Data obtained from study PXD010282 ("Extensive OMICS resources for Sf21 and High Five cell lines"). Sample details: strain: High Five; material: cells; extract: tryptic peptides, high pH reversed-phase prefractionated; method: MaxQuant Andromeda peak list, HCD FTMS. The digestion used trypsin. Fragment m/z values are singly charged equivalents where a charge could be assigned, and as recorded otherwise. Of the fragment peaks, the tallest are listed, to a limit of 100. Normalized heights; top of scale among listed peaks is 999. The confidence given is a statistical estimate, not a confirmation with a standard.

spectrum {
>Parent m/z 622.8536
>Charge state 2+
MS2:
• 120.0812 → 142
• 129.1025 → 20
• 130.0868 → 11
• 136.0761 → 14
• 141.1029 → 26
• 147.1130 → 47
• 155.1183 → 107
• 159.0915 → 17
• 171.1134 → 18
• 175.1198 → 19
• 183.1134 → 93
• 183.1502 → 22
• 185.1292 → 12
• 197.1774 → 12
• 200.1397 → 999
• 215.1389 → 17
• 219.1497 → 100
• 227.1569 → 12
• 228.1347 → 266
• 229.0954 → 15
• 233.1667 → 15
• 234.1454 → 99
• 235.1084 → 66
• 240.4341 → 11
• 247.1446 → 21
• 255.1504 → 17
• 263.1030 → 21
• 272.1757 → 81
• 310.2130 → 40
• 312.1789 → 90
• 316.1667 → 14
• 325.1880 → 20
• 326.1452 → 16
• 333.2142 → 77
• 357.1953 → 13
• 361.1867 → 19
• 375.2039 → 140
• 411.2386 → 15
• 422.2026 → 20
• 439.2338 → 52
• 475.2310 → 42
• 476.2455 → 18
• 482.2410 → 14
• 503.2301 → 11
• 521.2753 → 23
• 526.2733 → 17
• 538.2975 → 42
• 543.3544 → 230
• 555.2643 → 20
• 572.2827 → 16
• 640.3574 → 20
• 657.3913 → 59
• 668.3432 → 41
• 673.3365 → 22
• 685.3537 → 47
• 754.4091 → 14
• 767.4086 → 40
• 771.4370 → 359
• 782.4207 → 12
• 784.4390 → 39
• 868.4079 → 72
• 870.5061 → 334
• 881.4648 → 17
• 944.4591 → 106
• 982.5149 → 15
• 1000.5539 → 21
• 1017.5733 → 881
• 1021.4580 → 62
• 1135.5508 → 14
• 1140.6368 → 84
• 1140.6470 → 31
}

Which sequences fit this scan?
NIFVNNPIVSK, secure, 99%

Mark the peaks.
147.11 y(1)
234.15 y(2)
333.21 y(3)
543.35 y(5)
272.18 y(5)^2+
657.39 y(6)
771.44 y(7)
870.51 y(8)
1017.57 y(9)
228.13 b(2)
375.20 b(3)
129.10 y(1)-H2O
130.09 y(1)-NH3
754.41 y(7)-NH3
1000.55 y(9)-NH3
357.20 b(3)-H2O
200.14 a(2)
219.15 internal FV-CO
229.10 internal NN
247.14 internal FV
310.21 internal PIV
325.19 internal NPI
326.15 internal NNP
361.19 internal FVN
439.23 internal NNPI
475.23 internal FVNN
120.08 F immonium

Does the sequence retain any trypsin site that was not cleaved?
Missed cleavages: none.

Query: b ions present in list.
b2 and b3.

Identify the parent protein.
Uncharacterized protein LOC113504100 isoform X1 (LOC113504100, A0A7E5WPC8, Trichoplusia ni), residues 1132 to 1142.

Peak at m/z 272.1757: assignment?
m/z 272.1757 represents y(5)^2+, namely the last 5 residues (PIVSK), charge 2+.